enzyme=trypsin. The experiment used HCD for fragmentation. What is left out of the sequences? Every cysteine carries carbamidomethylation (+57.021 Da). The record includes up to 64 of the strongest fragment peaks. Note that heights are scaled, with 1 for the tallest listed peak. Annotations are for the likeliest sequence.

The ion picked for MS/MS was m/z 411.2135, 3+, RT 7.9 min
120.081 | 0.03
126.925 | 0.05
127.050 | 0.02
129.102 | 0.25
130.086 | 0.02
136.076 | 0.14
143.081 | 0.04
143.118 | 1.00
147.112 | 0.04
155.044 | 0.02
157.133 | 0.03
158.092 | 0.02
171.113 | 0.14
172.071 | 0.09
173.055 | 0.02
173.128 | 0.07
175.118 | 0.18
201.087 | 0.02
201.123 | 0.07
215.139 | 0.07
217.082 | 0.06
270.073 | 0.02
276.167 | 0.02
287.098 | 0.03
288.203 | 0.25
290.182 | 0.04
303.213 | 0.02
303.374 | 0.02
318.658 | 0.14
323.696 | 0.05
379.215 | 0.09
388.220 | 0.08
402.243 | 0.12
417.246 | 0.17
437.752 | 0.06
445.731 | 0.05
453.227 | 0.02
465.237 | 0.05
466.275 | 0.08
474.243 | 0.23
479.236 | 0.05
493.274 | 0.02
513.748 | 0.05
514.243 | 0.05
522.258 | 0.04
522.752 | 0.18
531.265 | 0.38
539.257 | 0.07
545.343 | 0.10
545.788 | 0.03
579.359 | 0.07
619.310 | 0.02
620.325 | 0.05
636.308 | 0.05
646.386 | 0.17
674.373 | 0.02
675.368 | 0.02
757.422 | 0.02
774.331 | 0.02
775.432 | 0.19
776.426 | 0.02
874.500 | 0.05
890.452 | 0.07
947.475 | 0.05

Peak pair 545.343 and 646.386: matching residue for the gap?
With a residue mass of 101.048, threonine (T) matches the gap of 101.043.

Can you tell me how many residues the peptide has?
11 residues.

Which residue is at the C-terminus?
Arginine (R)

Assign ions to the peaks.
| m/z | ion |
|---|---|
| 175.118 | y1 +R |
| 288.203 | y2 +I |
| 417.246 | y3 +E |
| 545.343 | y4 +K |
| 646.386 | y5 +T |
| 323.696 | y5(2+) |
| 775.432 | y6 +E |
| 388.220 | y6(2+) |
| 890.452 | y7 +D |
| 445.731 | y7(2+) |
| 947.475 | y8 +G |
| 474.243 | y8(2+) |
| 531.265 | y9(2+) +N |
| 171.113 | b2 +GI |
| 158.092 | y1-NH3 |
| 757.422 | y6-H2O |
| 379.215 | y6-H2O(2+) |
| 465.237 | y8-H2O(2+) |
| 522.258 | y9-H2O(2+) |
| 522.752 | y9-NH3(2+) |
| 143.118 | a2 |
| 172.071 | NG internal |
| 173.055 | GD internal |
| 287.098 | NGD internal |

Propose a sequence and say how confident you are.
- GINGDETKEIR, very high

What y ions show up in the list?
y1, y2, y3, y4, y5, y6, y7, y8 and y9.

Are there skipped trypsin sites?
1 in total, after K8.